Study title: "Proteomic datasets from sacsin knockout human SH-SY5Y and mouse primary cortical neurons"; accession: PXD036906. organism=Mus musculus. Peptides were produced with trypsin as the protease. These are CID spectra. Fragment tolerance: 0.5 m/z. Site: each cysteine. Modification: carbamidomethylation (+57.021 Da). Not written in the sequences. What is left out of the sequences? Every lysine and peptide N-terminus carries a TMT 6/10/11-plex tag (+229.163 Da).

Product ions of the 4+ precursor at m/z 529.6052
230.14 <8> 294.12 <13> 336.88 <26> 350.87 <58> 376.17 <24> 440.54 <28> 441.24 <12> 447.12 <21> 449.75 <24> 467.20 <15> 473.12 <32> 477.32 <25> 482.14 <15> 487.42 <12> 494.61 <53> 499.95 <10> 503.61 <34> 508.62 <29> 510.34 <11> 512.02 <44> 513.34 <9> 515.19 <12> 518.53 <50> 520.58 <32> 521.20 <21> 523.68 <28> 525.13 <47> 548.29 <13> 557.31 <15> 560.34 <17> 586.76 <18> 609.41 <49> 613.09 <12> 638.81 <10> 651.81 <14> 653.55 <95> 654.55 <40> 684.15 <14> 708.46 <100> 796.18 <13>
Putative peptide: KIPTPAPRPLLPK (very high)
Theoretical neutral mass: 2114.3912 Da
Intensity explained: 27%
Bonds covered: 4 of 12
Organism: Mus musculus
Observed mass: 2114.392 Da
Stretches of unproven order: K1-I2, P3-T4, P5-L11
Peaks accounted for: b1^2 or y3^2 at 294.12 | b2^2 or y7^3 at 350.87 | y1 at 376.17 | b4^2 at 449.75 | y2 at 473.12 | y9^2 at 609.41 | y11^2 at 708.46